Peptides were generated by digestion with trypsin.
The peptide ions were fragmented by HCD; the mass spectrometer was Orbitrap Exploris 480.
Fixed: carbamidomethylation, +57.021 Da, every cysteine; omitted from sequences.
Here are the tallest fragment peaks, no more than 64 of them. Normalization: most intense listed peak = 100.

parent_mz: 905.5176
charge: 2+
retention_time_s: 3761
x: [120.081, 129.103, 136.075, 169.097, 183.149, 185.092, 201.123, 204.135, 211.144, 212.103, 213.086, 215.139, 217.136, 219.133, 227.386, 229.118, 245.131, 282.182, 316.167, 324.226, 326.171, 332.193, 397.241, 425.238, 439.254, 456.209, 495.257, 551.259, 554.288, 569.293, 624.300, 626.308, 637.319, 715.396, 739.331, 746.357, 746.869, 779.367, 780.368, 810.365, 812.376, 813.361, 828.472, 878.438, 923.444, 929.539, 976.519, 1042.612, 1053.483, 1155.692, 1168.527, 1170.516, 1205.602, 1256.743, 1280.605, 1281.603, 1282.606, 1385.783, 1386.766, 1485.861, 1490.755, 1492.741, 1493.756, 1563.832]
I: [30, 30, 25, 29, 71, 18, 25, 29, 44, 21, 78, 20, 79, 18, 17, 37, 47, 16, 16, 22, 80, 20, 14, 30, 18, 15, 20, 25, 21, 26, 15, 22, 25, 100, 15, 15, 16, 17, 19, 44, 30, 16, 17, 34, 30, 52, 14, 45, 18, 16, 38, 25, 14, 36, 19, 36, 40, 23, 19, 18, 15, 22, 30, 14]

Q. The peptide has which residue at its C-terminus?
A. That is lysine (K).

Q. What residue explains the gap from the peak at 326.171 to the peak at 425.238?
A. They sit 99.067 apart, and that matches valine (V) (residue mass 99.068).

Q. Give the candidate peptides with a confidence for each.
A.
#1 PDIVETLITLPETQLK (confidence 0.99)

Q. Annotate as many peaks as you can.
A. [(129.103, "y1-H2O"), (185.092, "a2"), (213.086, "b2"), (326.171, "b3"), (397.241, "a4"), (425.238, "b4"), (456.209, "int. PETQ"), (554.288, "b5"), (569.293, "int. PETQL"), (637.319, "b6-H2O"), (715.396, "y6"), (828.472, "y7"), (929.539, "y8"), (1042.612, "y9"), (1155.692, "y10"), (1256.743, "y11"), (1385.783, "y12")]

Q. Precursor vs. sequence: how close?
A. m/z calculated: 905.5140. Resulting error: +3.9 ppm.

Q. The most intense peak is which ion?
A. That's y6 at m/z 715.396, in other words the last 6 residues (PETQLK), charge 1+.